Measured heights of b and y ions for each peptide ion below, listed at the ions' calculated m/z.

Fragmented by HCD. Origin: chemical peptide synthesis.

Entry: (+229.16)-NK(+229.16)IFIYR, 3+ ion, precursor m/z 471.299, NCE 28
#1 481.315 = 999 (b4++)
#2 537.857 = 919 (b5++)
#3 175.119 = 559 (y1)
#4 619.389 = 480 (b6++)
#5 407.781 = 350 (b3++)
#6 351.239 = 200 (b2++)
#7 711.419 = 120 (y5)
#8 598.335 = 110 (y4)
#9 534.842 = 90 (y6++)
#10 338.182 = 60 (y2)
#11 344.213 = 60 (b1)
#12 451.266 = 50 (y3)
#13 1074.708 = 20 (b5)

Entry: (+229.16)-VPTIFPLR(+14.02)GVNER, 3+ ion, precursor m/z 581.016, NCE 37
#1 706.904 = 999 (y12++)
#2 329.239 = 579 (b1)
#3 175.119 = 350 (y1)
#4 640.423 = 330 (b4)
#5 527.339 = 210 (b3)
#6 574.294 = 200 (y5)
#7 787.492 = 140 (b5)
#8 783.964 = 130 (b12++)
#9 607.854 = 40 (y10++)
#10 658.378 = 40 (y11++)
#11 719.443 = 40 (b11++)
#12 477.778 = 30 (y8++)
#13 551.312 = 30 (y9++)
#14 744.411 = 30 (y6)
#15 662.421 = 20 (b10++)
#16 304.162 = 10 (y2)
#17 418.204 = 10 (y3)
#18 517.273 = 10 (y4)
#19 584.376 = 10 (b8++)
#20 1412.801 = 10 (y12)

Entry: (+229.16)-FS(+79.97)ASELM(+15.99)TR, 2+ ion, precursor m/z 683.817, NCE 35
#1 175.119 = 999 (y1)
#2 377.239 = 619 (b1)
#3 276.167 = 320 (y2)
#4 536.286 = 260 (y4)
#5 831.349 = 240 (b5)
#6 823.398 = 210 (y7)
#7 544.237 = 140 (b2)
#8 752.361 = 120 (y6)
#9 944.433 = 110 (b6)
#10 615.274 = 60 (b3)
#11 702.306 = 60 (b4)
#12 665.329 = 50 (y5)

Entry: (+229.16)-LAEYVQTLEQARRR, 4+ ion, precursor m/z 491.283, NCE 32
#1 579.329 = 999 (y9++)
#2 543.334 = 729 (b3)
#3 706.397 = 729 (b4)
#4 515.299 = 639 (y8++)
#5 175.119 = 180 (y1)
#6 628.863 = 180 (y10++)
#7 464.775 = 160 (y7++)
#8 805.466 = 120 (b5)
#9 414.291 = 100 (b2)
#10 408.233 = 80 (y6++)
#11 343.254 = 40 (b1)
#12 343.712 = 40 (y5++)
#13 343.869 = 20 (y8+++)
#14 419.578 = 20 (y10+++)
#15 710.394 = 20 (y11++)
#16 933.524 = 10 (b6)

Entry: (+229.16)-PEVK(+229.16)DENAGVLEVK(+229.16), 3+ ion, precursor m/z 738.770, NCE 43
#1 376.276 = 999 (y1)
#2 456.266 = 579 (b2)
#3 699.885 = 579 (b9++)
#4 514.313 = 559 (b5++)
#5 475.344 = 539 (y2)
#6 604.387 = 330 (y3)
#7 635.856 = 310 (b7++)
#8 717.471 = 280 (y4)
#9 671.374 = 210 (b8++)
#10 578.834 = 190 (b6++)
#11 555.334 = 180 (b3)
#12 749.419 = 170 (b10++)
#13 870.483 = 150 (b12++)
#14 873.561 = 120 (y6)
#15 456.800 = 70 (b4++)
#16 805.961 = 60 (b11++)
#17 944.598 = 50 (y7)
#18 1027.619 = 50 (b5)
#19 1187.683 = 50 (y9)
#20 816.539 = 40 (y5)
#21 1156.661 = 40 (b6)
#22 830.488 = 30 (y11++)
#23 1058.641 = 30 (y8)
#24 1270.704 = 30 (b7)
#25 1341.741 = 30 (b8)
#26 1398.763 = 30 (b9)
#27 880.022 = 20 (y12++)
#28 1302.710 = 20 (y10)
#29 1497.831 = 20 (b10)

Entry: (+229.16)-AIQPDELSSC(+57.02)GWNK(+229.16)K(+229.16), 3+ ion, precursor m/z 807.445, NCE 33
#1 939.993 = 999 (y12++)
#2 542.350 = 809 (b3)
#3 414.291 = 569 (b2)
#4 301.207 = 509 (b1)
#5 833.953 = 360 (y10++)
#6 754.430 = 290 (b5)
#7 376.276 = 260 (y1)
#8 1004.022 = 250 (y13++)
#9 883.472 = 220 (b6)
#10 712.890 = 210 (y8++)
#11 669.374 = 200 (y7++)
#12 769.432 = 160 (y9++)
#13 1060.564 = 150 (y14++)
#14 847.577 = 120 (y3)
#15 424.292 = 110 (y3++)
#16 625.858 = 100 (y6++)
#17 1083.588 = 100 (b8)
#18 1090.677 = 100 (y5)
#19 1424.772 = 100 (y8)
#20 545.842 = 90 (y5++)
#21 996.556 = 90 (b7)
#22 367.270 = 50 (y2++)
#23 517.332 = 50 (y4++)
#24 733.534 = 50 (y2)
#25 1023.030 = 50 (b14++)
#26 1337.740 = 40 (y7)
#27 1878.978 = 30 (y12)

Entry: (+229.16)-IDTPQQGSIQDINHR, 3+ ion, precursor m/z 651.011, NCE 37
#1 559.329 = 999 (b3)
#2 782.390 = 390 (y6)
#3 458.281 = 350 (b2)
#4 1039.528 = 350 (y9)
#5 784.440 = 320 (b5)
#6 539.305 = 260 (y4)
#7 654.332 = 230 (y5)
#8 175.119 = 170 (y1)
#9 895.474 = 140 (y7)
#10 982.506 = 130 (y8)
#11 426.221 = 120 (y3)
#12 1167.587 = 90 (y10)
#13 312.178 = 70 (y2)
#14 343.254 = 60 (b1)
#15 1056.552 = 60 (b8)
#16 448.241 = 40 (y7++)
#17 912.499 = 40 (b6)
#18 969.520 = 40 (b7)
#19 391.699 = 30 (y6++)
#20 656.382 = 20 (b4)
#21 491.757 = 10 (y8++)
#22 520.268 = 10 (y9++)
#23 1295.645 = 10 (y11)

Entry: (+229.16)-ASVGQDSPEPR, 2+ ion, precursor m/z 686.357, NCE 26
#1 585.299 = 999 (y5)
#2 787.415 = 979 (b6)
#3 272.172 = 599 (y2)
#4 1100.542 = 529 (b9)
#5 874.447 = 90 (b7)
#6 301.207 = 80 (b1)
#7 1071.506 = 80 (y10)
#8 487.308 = 70 (b3)
#9 885.406 = 70 (y8)
#10 498.267 = 40 (y4)
#11 388.239 = 30 (b2)
#12 984.474 = 30 (y9)
#13 175.119 = 20 (y1)
#14 672.388 = 20 (b5)
#15 1197.595 = 20 (b10)
#16 544.329 = 10 (b4)
#17 700.326 = 10 (y6)

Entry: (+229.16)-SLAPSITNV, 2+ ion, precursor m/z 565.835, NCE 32
#1 501.323 = 999 (b3)
#2 685.408 = 859 (b5)
#3 798.492 = 430 (b6)
#4 899.540 = 280 (b7)
#5 232.129 = 240 (y2)
#6 430.286 = 150 (b2)
#7 333.177 = 110 (y3)
#8 1013.583 = 50 (b8)
#9 118.086 = 30 (y1)
#10 317.202 = 30 (b1)
#11 598.376 = 30 (b4)
#12 630.346 = 20 (y6)

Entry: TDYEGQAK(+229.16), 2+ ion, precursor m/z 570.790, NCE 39
#1 632.393 = 999 (y4)
#2 447.313 = 859 (y2)
#3 376.276 = 559 (y1)
#4 217.082 = 400 (b2)
#5 761.435 = 290 (y5)
#6 575.371 = 220 (y3)
#7 380.145 = 150 (b3)
#8 924.499 = 60 (y6)
#9 509.188 = 50 (b4)

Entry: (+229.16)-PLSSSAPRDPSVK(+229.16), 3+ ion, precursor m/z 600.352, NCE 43
#1 659.429 = 999 (y4)
#2 376.276 = 819 (y1)
#3 701.403 = 529 (b5)
#4 527.339 = 340 (b3)
#5 440.307 = 310 (b2)
#6 562.376 = 290 (y3)
#7 614.371 = 290 (b4)
#8 475.344 = 260 (y2)
#9 772.440 = 260 (b6)
#10 774.456 = 130 (y5)
#11 570.814 = 120 (b9++)
#12 869.493 = 100 (b7)
#13 513.301 = 60 (b8++)